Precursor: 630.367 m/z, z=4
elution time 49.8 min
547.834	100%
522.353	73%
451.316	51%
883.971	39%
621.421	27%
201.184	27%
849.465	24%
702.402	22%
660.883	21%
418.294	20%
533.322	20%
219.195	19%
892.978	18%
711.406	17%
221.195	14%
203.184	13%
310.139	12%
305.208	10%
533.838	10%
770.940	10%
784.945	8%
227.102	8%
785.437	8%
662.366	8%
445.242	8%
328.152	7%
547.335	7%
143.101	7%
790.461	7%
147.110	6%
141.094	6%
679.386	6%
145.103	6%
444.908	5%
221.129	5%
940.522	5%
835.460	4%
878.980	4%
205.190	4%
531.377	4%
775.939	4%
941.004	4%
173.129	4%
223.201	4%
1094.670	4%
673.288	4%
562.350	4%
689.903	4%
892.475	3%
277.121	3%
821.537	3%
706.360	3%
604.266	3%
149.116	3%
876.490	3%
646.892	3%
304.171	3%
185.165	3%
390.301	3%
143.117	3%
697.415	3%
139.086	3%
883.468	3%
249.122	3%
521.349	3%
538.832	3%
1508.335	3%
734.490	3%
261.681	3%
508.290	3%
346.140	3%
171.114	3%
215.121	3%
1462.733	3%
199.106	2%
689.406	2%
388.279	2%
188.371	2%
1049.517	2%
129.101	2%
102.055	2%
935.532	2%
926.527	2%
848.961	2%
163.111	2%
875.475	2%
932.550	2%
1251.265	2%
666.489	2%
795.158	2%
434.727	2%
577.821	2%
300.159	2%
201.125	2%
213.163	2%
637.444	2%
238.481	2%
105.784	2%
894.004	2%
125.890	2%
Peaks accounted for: {"immonium E": 102.055, "internal-VA-28": 143.117, "internal-VA": 171.114, "internal-SL-28": 173.129, "internal-LV-28": 185.165, "internal-PE-28": 199.106, "internal-SL": 201.125, "internal-LV": 213.163, "internal-TF-28": 221.129, "internal-PE": 227.102, "internal-TF": 249.122, "y2(2+)": 261.681, "internal-FE": 277.121, "intact tag": 305.208, "internal-PET-18": 310.139, "internal-PET": 328.152, "a1": 390.301, "b1": 418.294, "y1": 451.316, "y2": 522.353, "b2": 533.322, "b4-18(2+)": 538.832, "b4(2+)": 547.834, "internal-EK(itraq8)": 562.350, "internal-PETFE": 604.266, "y3": 621.421, "b6(2+)": 660.883, "b3": 662.366, "b7-18(2+)": 702.402, "b7(2+)": 711.406, "b8-18(2+)": 775.939, "b8(2+)": 784.945, "b8(2+)+i": 785.437, "y5": 821.537, "b9(2+)": 849.465, "b10-18(2+)": 883.971, "b10(2+)": 892.978, "b11-18(2+)": 940.522, "b11-17(2+)": 941.004, "b4": 1094.670}
Rank 1: (itraq8)-IDEK(itraq8)PETFESLVAK(itraq8)
Estimated confidence: confident
Chemical formula: C93[13C]21H188N25[15N]3O34 | Calculated monoisotopic mass: 2517.4458 Da | Intensity explained: 68% | Bond coverage: 12 of 13 | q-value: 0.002 | Protein match: Solute carrier family 4 member 1 adaptor protein (Slc4a1ap, A0A8I6A1K0) | Position in protein: 438-451 | Stretches of unproven order: P5-E6

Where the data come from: Taxon: Rattus rattus. Proteins digested, iTRAQ 8-plex labelled, pooled, fractionated by liquid chromatography (fractions each run separately), analysed by LC-MS/MS on LTQ Orbitrap Velos. Protein digestion was performed with trypsin. Spectra were recorded on LTQ Orbitrap Velos using HCD fragmentation.